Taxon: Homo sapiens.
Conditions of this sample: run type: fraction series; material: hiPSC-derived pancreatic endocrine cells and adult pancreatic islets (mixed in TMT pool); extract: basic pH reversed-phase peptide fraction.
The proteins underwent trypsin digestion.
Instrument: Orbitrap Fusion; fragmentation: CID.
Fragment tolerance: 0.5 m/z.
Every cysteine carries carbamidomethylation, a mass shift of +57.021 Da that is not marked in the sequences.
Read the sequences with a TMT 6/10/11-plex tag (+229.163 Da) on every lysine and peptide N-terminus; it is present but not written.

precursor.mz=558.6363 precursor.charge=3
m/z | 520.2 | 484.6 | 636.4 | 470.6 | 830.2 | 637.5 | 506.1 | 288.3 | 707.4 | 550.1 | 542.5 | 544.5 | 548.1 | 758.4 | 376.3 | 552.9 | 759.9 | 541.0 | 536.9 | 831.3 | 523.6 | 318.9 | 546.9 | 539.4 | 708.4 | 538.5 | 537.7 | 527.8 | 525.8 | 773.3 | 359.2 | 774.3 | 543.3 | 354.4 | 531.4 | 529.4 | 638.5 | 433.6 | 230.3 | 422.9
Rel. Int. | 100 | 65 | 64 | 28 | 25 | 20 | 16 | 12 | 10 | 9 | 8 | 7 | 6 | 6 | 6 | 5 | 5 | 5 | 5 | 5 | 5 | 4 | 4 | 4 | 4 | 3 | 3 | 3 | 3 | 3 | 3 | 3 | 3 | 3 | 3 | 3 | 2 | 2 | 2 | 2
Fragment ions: [(359.2, "y1-NH3"), (376.3, "y1"), (422.9, "y5²⁺"), (484.6, "b6²⁺"), (520.2, "b7²⁺"), (539.4, "y2"), (544.5, "y7²⁺"), (636.4, "y3"), (707.4, "y4"), (708.4, "y4 M+1")]
Suggested sequence: GNWWGHAPYK, 99%
PTMs: only the fixed ones
Elemental formula: C75[13C]8H114N18[15N]2O17
Explained intensity: 56%
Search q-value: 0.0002
Protein: Cysteine-rich secretory protein LCCL domain-containing 1 (CRISPLD1, Q9H336)
Location: 210-219
Species: Homo sapiens
Measured neutral mass: 1672.887 Da
Order taken from the database: G1-W3, W4-G5